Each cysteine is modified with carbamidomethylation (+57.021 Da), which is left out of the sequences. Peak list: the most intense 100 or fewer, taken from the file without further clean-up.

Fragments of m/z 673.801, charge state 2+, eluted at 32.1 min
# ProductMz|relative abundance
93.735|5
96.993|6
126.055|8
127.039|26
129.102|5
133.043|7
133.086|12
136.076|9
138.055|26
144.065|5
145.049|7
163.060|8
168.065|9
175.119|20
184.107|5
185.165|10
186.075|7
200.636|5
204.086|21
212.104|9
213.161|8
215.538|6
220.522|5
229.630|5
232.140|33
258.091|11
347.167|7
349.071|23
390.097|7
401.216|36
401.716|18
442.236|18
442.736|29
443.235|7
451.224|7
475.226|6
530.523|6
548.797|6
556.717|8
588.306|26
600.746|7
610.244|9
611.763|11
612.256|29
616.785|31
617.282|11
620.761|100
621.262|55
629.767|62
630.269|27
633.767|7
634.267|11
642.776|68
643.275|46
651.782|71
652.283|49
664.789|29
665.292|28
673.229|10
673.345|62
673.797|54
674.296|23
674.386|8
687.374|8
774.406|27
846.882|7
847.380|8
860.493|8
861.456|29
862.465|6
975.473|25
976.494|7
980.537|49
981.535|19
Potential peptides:
1. NPCNSSVLQDGR, 90%
Chemical formula: C52H87N19O21S | Monoisotopic mass: 1345.6045 Da | Backbone bonds with an ion: 11 of 11 | From protein: Adenylate cyclase type 9 (Adcy9, P51830) | Location: 961-972 | Taxon: Mus musculus | Neutral mass: 1345.587 Da | Residues the ladder does not order: none
Labelled peaks:
mz,ion
175.119,y1
232.140,y2
347.167,y3
475.226,y4
588.306,y5
687.374,y6
774.406,y7
861.456,y8
975.473,y9
616.785,y11++
212.104,b2
184.107,a2
664.789,parent-H2O++
133.043,Imm-C(cam)
617.282,y11++ 13C
665.292,parent-H2O++ 13C
862.465,y8 13C

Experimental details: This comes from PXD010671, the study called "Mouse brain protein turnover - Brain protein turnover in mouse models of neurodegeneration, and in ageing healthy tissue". The biological material was derived from Mus musculus. Recorded for this sample: medium: heavy lysine (13C6-lysine) diet. The peptides come from proteins digested with trypsin. Instrument: Q Exactive; fragmentation: HCD.